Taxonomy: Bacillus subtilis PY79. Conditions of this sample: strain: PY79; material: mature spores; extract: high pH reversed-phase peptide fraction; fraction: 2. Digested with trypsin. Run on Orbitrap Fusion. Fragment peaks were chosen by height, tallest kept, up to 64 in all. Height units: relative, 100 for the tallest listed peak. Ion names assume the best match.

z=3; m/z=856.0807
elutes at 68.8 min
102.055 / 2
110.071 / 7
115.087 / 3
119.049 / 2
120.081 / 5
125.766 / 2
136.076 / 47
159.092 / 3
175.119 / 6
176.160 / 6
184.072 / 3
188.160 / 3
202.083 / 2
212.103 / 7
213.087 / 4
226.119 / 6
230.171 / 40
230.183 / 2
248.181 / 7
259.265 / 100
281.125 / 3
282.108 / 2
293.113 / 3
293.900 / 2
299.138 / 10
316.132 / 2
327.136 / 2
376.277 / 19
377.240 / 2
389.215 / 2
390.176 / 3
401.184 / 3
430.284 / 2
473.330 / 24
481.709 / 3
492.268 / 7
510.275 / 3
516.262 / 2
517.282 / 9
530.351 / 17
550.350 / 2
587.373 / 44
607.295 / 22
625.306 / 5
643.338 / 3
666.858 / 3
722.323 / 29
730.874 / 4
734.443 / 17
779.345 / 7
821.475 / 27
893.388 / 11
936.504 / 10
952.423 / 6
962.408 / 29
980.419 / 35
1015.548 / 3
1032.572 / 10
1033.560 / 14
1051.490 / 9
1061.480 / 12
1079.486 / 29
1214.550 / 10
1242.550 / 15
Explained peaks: imm. E at 102.055 | imm. F at 120.081 | imm. Y at 136.076 | int NS-H2O at 184.072 | int NS at 202.083 | int PN at 212.103 | whole tag at 230.171 | int PNS-H2O at 281.125 | int YE at 293.113 | int PNS at 299.138 | int YY at 327.136 | y1 at 376.277 | b1 at 377.240 | y2 at 473.330 | b2 at 492.268 | y3 at 530.351 | y4 at 587.373 | b3 at 607.295 | b4 at 722.323 | y5 at 734.443 | b5 at 779.345 | y6 at 821.475 | b7 at 893.388 | a8 at 952.423 | b8-H2O at 962.408 | b8 at 980.419 | y8-NH3 at 1015.548 | y8 at 1032.572 | a9 at 1051.490 | b9-H2O at 1061.480 | b9 at 1079.486 | a10 at 1214.550 | b10 at 1242.550
Putative peptide: [TMT6plex]-FDDN[Deamidated]GGGSVYYEPNSFGGPK[TMT6plex] (0.99)
PTMs: a TMT 6/10/11-plex tag on the N-terminus, deamidation on N4 and a TMT 6/10/11-plex tag on K20
Calculated mass: 2565.2065 Da
Explained intensity: 69%
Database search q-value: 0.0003
Source protein: Vegetative catalase (katA, P26901)
Residues: 372-391
Organism: Bacillus subtilis
Neutral mass: 2565.220 Da